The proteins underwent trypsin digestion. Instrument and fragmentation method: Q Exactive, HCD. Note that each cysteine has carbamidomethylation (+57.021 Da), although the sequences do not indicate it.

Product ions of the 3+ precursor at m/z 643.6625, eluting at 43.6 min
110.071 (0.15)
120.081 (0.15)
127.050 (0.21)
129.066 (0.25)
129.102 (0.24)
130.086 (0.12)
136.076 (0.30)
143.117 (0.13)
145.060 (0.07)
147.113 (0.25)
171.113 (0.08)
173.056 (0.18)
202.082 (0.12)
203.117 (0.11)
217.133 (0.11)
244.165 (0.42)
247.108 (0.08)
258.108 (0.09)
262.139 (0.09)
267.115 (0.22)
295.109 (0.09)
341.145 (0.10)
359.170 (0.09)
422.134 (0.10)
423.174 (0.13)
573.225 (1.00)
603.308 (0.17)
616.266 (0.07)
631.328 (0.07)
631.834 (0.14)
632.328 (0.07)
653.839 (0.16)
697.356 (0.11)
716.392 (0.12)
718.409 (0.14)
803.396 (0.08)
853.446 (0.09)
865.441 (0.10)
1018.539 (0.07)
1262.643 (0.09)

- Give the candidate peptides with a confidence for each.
  M[+15.9949]FQLSPQDIHLGAAAADK (highly likely)

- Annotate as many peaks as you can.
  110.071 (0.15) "H immonium"
120.081 (0.15) "F immonium"
127.050 (0.21) "none"
129.066 (0.25) "none"
129.102 (0.24) "y1-H2O"
130.086 (0.12) "y1-NH3"
136.076 (0.30) "none"
143.117 (0.13) "none"
145.060 (0.07) "none"
147.113 (0.25) "y1"
171.113 (0.08) "none"
173.056 (0.18) "none"
202.082 (0.12) "none"
203.117 (0.11) "none"
217.133 (0.11) "none"
244.165 (0.42) "none"
247.108 (0.08) "none"
258.108 (0.09) "AAD internal"
262.139 (0.09) "y2"
267.115 (0.22) "a2"
295.109 (0.09) "b2"
341.145 (0.10) "PQD internal"
359.170 (0.09) "b3-CH4SO"
422.134 (0.10) "none"
423.174 (0.13) "none"
573.225 (1.00) "none"
603.308 (0.17) "y7"
616.266 (0.07) "none"
631.328 (0.07) "none"
631.834 (0.14) "none"
632.328 (0.07) "none"
653.839 (0.16) "y13^2"
697.356 (0.11) "y14^2"
716.392 (0.12) "y8"
718.409 (0.14) "none"
803.396 (0.08) "none"
853.446 (0.09) "y9"
865.441 (0.10) "none"
1018.539 (0.07) "none"
1262.643 (0.09) "b11-CH4SO"

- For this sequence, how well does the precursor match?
  Against the calculated m/z of 643.6560, the error is +10.1 ppm.

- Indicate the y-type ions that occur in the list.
  y1, y2, y7, y8, y9, y13 and y14.